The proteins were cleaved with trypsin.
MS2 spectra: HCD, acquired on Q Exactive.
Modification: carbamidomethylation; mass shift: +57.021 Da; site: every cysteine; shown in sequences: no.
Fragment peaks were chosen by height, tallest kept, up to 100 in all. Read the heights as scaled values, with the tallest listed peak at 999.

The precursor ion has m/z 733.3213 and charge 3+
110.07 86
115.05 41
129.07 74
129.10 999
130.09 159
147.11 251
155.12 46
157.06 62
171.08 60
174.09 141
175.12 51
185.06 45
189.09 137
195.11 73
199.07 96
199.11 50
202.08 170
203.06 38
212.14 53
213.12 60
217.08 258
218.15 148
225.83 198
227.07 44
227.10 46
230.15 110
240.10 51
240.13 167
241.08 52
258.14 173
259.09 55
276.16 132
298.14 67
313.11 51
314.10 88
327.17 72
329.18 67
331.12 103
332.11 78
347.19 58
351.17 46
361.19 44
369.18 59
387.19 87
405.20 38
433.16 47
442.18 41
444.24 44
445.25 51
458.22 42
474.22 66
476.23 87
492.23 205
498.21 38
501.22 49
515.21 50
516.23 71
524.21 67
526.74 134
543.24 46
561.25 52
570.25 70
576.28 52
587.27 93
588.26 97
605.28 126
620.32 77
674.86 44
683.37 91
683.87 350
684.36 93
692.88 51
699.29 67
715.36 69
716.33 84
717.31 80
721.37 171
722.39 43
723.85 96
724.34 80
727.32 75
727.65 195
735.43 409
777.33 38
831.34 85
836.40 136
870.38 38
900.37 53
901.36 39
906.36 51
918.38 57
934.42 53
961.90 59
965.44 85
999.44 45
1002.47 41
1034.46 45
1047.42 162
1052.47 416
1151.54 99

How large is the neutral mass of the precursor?
Neutral mass: 2196.942 Da; formula: (m/z − 1.00728) × 3.

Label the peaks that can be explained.
147.11 is y1 +K; 276.16 is y2 +E; 405.20 is y3 +E; 492.23 is y4 +S; 620.32 is y5 +K; 721.37 is y6 +T; 361.19 is y6^2+; 836.40 is y7 +D; 965.44 is y8 +E; 1052.47 is y9 +S; 526.74 is y9^2+; 1151.54 is y10 +V; 576.28 is y10^2+; 870.38 is y15^2+; 934.42 is y16^2+ +K; 202.08 is b2 +NS; 331.12 is b3 +E; 588.26 is b5 +KE; 831.34 is b7 +QD; 918.38 is b8 +S; 1047.42 is b9 +E; 524.21 is b9^2+; 961.90 is b17^2+; 129.10 is y1-H2O; 130.09 is y1-NH3; 258.14 is y2-H2O; 387.19 is y3-H2O; 474.22 is y4-H2O; 1034.46 is y9-H2O; 185.06 is b2-NH3; 313.11 is b3-H2O; 314.10 is b3-NH3; 570.25 is b5-H2O; 699.29 is b6-NH3; 900.37 is b8-H2O; 515.21 is b9-H2O^2+; 174.09 is a2; 727.32 is precursor-H2O^3+; 727.65 is precursor-NH3^3+; 189.09 is internal SE-CO; 199.07 is internal SE-H2O; 203.06 is internal DS; 212.14 is internal TK-H2O; 217.08 is internal SE; 230.15 is internal TK; 241.08 is internal EE-H2O; 259.09 is internal EE; 332.11 is internal DSE; 433.16 is internal SEDT

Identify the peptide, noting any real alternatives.
NSEKEQDSEVSEDTKSEEK, probability 99%

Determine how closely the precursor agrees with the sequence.
The m/z calculates to 733.3241, so the error is -3.9 ppm.

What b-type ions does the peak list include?
b2, b3, b5, b7, b8, b9 and b17.

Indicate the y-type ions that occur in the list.
y1, y2, y3, y4, y5, y6, y7, y8, y9, y10, y15 and y16.

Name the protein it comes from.
SWI/SNF complex subunit SMARCC1 (SMARCC1, Q92922), residues 815 to 833.